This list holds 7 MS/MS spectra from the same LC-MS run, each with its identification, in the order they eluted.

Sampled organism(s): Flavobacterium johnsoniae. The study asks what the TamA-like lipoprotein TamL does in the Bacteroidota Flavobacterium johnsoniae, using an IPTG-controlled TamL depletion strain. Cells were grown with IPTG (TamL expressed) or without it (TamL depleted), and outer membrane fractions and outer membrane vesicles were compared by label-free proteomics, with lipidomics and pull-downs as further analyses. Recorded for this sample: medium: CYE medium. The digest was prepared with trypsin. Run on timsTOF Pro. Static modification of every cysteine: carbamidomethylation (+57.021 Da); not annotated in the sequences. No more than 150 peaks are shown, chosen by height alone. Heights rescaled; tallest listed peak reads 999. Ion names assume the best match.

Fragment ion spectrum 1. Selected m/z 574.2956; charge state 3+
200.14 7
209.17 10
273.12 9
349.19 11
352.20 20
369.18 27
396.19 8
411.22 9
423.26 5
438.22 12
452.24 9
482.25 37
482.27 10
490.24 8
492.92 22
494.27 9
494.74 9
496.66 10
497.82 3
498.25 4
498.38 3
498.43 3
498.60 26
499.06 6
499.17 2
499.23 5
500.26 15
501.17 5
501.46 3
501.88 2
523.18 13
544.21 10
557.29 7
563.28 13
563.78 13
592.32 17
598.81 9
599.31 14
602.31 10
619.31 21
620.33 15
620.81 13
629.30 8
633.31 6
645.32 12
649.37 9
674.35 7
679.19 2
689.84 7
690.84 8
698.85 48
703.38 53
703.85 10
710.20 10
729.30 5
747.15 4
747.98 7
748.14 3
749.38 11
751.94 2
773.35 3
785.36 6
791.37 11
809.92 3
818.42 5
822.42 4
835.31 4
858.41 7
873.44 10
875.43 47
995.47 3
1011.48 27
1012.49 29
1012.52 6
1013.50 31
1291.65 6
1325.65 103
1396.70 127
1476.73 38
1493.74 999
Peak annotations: 703.38 y6, 352.20 y6++, 818.42 y7, 875.43 y8, 438.22 y8++, 1012.49 y9, 598.81 y11++, 1325.65 y12, 1396.70 y13, 698.85 y13++, 1493.74 y14, 452.24 b9++, 557.29 y5-H2O, 858.41 y8-NH3, 995.47 y9-NH3, 689.84 y13-H2O++, 1476.73 y14-NH3, 200.14 a2, 369.18 int. PAEA, 1013.50 y9 iso1
Ranked matches:
1. NIPAEAIHGDKSQNAR: 0.90
Mods: none
Theoretical neutral mass: 1719.8652 Da
Precursor mass error: -0.2 ppm

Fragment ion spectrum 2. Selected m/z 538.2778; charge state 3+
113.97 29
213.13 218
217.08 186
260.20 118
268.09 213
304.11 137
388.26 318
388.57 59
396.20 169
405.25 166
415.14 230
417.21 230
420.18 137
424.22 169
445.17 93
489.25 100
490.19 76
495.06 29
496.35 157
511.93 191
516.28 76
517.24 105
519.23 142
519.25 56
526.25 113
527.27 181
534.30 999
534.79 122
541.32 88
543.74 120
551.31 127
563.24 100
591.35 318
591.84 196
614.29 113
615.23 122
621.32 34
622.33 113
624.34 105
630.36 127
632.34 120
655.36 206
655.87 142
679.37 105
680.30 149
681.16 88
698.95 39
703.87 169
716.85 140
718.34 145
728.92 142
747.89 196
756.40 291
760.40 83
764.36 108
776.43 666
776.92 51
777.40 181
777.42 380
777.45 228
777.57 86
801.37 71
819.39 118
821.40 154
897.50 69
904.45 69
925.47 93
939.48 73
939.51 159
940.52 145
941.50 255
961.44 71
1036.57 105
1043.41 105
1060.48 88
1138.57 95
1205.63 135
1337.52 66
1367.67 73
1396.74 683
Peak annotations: 260.20 y2, 388.26 y3, 551.31 y4, 679.37 y5, 776.43 y6, 939.48 y7, 534.30 y8++, 655.36 y10++, 1396.74 y11, 756.40 y12++, 217.08 b2, 304.11 b3, 747.89 y12-NH3++, 415.14 b4-H2O, 819.39 b7-H2O, 517.24 int. PQYQ, 534.79 y8++ iso1, 655.87 y10++ iso1
Ranked matches:
1. TDSEIKYPQYQLK: 0.99
Mods: none
Theoretical neutral mass: 1611.8144 Da
Precursor mass error: -1.8 ppm

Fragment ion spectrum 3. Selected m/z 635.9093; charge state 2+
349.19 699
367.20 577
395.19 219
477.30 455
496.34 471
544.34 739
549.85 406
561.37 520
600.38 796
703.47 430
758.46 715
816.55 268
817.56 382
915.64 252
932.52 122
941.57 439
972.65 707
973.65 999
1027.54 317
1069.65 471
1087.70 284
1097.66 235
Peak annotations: 477.30 y4, 703.47 y6, 816.55 y7, 915.64 y8, 972.65 y9, 600.38 y11++, 1069.65 y10-NH3
Ranked matches:
1. ALNGVILITTKK: 0.99
Mods: none
Theoretical neutral mass: 1269.8020 Da
Precursor mass error: +1.6 ppm

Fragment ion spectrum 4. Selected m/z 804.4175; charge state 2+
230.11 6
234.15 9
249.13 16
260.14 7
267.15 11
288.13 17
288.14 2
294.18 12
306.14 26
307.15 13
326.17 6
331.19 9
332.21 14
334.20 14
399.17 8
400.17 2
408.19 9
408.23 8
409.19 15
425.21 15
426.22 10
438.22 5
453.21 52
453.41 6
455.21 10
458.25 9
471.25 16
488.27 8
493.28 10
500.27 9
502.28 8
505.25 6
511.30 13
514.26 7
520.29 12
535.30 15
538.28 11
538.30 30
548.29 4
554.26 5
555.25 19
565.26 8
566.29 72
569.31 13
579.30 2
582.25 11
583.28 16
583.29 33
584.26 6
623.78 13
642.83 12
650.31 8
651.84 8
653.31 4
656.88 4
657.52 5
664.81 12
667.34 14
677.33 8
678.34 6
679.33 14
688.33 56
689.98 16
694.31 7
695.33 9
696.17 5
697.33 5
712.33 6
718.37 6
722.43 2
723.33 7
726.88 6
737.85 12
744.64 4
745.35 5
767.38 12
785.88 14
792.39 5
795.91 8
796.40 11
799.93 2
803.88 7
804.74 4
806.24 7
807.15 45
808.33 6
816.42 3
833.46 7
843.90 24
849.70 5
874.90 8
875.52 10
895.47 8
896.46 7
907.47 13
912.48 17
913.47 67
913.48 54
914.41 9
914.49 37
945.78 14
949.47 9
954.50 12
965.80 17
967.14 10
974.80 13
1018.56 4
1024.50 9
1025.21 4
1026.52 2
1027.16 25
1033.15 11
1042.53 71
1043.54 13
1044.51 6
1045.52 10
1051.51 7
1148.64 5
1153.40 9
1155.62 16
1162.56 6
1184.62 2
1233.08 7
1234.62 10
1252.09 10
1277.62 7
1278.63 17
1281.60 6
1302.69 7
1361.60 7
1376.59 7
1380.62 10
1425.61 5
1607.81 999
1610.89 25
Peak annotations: 234.15 y2, 331.19 y3, 688.33 y6, 816.42 y7, 913.48 y8, 1042.53 y9, 1155.62 y10, 1302.69 y11, 651.84 y11++, 306.14 b3, 453.21 b4, 566.29 b5, 695.33 b6, 792.39 b7, 1277.62 b11, 895.47 y8-H2O, 896.46 y8-NH3, 1024.50 y9-H2O, 569.31 y10-H2O++, 642.83 y11-H2O++, 767.38 y13-NH3++, 288.13 b3-H2O, 548.29 b5-H2O, 677.33 b6-H2O, 500.27 b9-H2O++, 679.33 b12-NH3++, 538.30 a5, 667.34 a6, 795.91 precursor-NH3++, 1607.81 precursor, 307.15 b3 iso1, 678.34 b6-H2O iso1, 796.40 precursor-NH3++ iso1
Ranked matches:
1. GTFFIEPKPMEPSK: 0.90
Mods: none
Theoretical neutral mass: 1606.8065 Da
Precursor mass error: +8.7 ppm

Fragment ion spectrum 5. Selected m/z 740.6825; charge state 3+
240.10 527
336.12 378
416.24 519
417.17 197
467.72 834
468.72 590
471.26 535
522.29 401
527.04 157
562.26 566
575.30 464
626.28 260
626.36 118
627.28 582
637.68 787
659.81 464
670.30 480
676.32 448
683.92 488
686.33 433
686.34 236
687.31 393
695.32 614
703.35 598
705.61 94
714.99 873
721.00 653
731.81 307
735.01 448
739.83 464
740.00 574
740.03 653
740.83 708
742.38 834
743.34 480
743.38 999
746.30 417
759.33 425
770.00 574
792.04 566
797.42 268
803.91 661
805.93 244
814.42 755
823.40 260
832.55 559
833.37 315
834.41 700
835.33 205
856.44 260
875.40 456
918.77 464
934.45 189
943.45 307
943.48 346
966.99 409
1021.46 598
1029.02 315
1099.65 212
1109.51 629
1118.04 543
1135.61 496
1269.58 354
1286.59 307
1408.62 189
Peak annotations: 522.29 y4, 742.38 y6, 1286.59 y11, 875.40 y16++, 686.33 b7, 833.37 b8, 934.45 b9, 467.72 b9++, 1021.46 b10, 1269.58 y11-NH3, 759.33 b15-H2O++, 735.01 precursor-NH3+++
Ranked matches:
1. RNEAGGTFTSEEQAGYDLFK: 0.90
Mods: none
Theoretical neutral mass: 2219.0131 Da
Precursor mass error: +5.7 ppm

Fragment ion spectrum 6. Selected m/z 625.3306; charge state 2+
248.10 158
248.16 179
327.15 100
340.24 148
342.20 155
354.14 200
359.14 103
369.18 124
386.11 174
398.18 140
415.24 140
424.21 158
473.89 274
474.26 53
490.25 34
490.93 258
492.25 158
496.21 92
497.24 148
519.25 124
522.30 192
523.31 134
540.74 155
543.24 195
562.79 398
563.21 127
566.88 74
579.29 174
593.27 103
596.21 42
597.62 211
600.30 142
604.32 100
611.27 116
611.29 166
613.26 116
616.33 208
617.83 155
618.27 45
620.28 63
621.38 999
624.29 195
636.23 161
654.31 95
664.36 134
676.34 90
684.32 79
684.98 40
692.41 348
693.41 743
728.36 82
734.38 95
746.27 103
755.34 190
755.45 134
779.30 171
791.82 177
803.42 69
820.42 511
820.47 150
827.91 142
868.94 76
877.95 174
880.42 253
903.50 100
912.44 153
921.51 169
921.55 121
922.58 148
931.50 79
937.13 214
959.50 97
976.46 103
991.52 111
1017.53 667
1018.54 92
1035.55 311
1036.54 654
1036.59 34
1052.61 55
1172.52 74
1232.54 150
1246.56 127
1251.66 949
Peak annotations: 522.30 y4, 621.38 y5, 692.41 y6, 820.47 y7, 921.51 y8, 1035.55 y9, 728.36 b7, 903.50 y8-H2O, 1017.53 y9-H2O, 611.27 b6-H2O, 616.33 precursor-H2O++, 1018.54 y9-H2O iso1
Ranked matches:
1. DVNTQAVFSLR: 0.99
Mods: none
Theoretical neutral mass: 1248.6463 Da
Precursor mass error: +0.3 ppm

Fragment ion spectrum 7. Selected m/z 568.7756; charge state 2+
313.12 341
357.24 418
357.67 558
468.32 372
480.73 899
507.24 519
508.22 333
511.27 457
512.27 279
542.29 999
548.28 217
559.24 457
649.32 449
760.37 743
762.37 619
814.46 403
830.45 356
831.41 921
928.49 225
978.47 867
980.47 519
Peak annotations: 542.29 y4, 760.37 y6, 831.41 y7, 978.47 y8, 480.73 y8-H2O++
Ranked matches:
1. SAFASMFTFK: 0.90
Mods: none
Theoretical neutral mass: 1135.5372 Da
Precursor mass error: -0.5 ppm